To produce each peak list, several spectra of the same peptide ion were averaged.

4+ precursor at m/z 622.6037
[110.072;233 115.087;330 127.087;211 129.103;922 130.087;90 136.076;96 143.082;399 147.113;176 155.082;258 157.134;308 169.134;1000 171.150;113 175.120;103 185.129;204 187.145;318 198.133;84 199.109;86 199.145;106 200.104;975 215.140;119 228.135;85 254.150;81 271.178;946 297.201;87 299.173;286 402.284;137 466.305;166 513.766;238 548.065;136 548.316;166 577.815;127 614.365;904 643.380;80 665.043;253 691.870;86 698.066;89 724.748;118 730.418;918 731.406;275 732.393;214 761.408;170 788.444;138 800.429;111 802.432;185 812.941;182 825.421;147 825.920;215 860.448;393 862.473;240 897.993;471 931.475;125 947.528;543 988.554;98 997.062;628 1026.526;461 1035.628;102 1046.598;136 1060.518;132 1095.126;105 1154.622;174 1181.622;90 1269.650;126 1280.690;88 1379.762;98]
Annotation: y(1) +K 147.11; y(3) +RV 402.28; y(5) +PD 614.37; y(7) +AD 800.43; y(9) +PE 1026.53; y(9)^2+ 513.77; y(10) +K 1154.62; y(10)^2+ 577.82; y(11) +D 1269.65; y(12)^2+ +I 691.87; y(14)^2+ +NK 812.94; y(15)^2+ +V 862.47; y(16)^2+ +A 897.99; y(17)^2+ +V 947.53; y(18)^2+ +V 997.06; y(18)^3+ 665.04; y(19)^2+ +V 1046.60; y(19)^3+ 698.07; y(20)^2+ +P 1095.13; y(20)^3+ 730.42; b(2) +AA 143.08; b(3) +G 200.10; b(4) +V 299.17; y(1)-H2O 129.10; y(1)-NH3 130.09; y(18)-NH3^2+ 988.55; a(2) 115.09; a(4) 271.18; internal-VV-CO 171.15; internal-VV 199.15; internal-AGV 228.14; internal-GVP 254.15; internal-PVVVA 466.31
Proposed sequence: AAGVPVVVAVNKIDKPEADPDRVK (0.99)
Modified residues: none
Backbone bonds with an ion: 17 of 23

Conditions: Species of origin: Escherichia coli. The method of fragmentation was HCD.